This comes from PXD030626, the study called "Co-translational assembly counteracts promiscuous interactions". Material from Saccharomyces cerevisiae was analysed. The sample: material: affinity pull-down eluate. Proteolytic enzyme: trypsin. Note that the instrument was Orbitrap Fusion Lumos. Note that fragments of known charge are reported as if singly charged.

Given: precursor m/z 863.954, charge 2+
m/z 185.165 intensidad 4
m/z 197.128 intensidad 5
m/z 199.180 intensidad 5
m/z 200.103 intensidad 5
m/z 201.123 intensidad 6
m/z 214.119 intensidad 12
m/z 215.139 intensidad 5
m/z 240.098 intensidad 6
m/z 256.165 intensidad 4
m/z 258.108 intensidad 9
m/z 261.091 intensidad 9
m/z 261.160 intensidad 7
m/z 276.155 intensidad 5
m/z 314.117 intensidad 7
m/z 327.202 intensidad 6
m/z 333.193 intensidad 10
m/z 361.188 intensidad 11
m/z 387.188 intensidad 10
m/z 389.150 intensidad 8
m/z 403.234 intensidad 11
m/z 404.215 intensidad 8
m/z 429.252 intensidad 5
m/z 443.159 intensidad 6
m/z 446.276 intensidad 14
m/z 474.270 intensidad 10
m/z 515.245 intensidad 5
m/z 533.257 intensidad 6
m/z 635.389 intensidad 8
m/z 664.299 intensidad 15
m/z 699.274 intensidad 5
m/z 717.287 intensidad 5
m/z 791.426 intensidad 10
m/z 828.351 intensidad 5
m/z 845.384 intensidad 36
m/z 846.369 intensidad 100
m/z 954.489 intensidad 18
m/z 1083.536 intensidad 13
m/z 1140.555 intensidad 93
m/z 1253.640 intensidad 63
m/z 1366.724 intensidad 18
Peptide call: AAAFLLGEYSSLITDR
Confidence in the match: 90%
Modified residues: none
Formula: C78H123N19O25
Calculated monoisotopic mass: 1725.8938 Da
Intensity explained: 52%
Cleavages seen: 7 of 15
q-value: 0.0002
Species: Saccharomyces cerevisiae
Residues whose order the peaks leave open: S10-R16
Interpreted peaks:
m/z 185.165 intensidad 4 none
m/z 197.128 intensidad 5 int IT-H2O
m/z 199.180 intensidad 5 none
m/z 200.103 intensidad 5 none
m/z 201.123 intensidad 6 int SL
m/z 214.119 intensidad 12 b3
m/z 215.139 intensidad 5 int IT
m/z 240.098 intensidad 6 none
m/z 256.165 intensidad 4 none
m/z 258.108 intensidad 9 none
m/z 261.091 intensidad 9 none
m/z 261.160 intensidad 7 int FL
m/z 276.155 intensidad 5 none
m/z 314.117 intensidad 7 none
m/z 327.202 intensidad 6 none
m/z 333.193 intensidad 10 a4
m/z 361.188 intensidad 11 b4
m/z 387.188 intensidad 10 none
m/z 389.150 intensidad 8 none
m/z 403.234 intensidad 11 int AAFL
m/z 404.215 intensidad 8 none
m/z 429.252 intensidad 5 none
m/z 443.159 intensidad 6 none
m/z 446.276 intensidad 14 a5
m/z 474.270 intensidad 10 b5
m/z 515.245 intensidad 5 none
m/z 533.257 intensidad 6 none
m/z 635.389 intensidad 8 none
m/z 664.299 intensidad 15 none
m/z 699.274 intensidad 5 none
m/z 717.287 intensidad 5 none
m/z 791.426 intensidad 10 y7
m/z 828.351 intensidad 5 none
m/z 845.384 intensidad 36 none
m/z 846.369 intensidad 100 none
m/z 954.489 intensidad 18 y8
m/z 1083.536 intensidad 13 y9
m/z 1140.555 intensidad 93 y10
m/z 1253.640 intensidad 63 y11
m/z 1366.724 intensidad 18 y12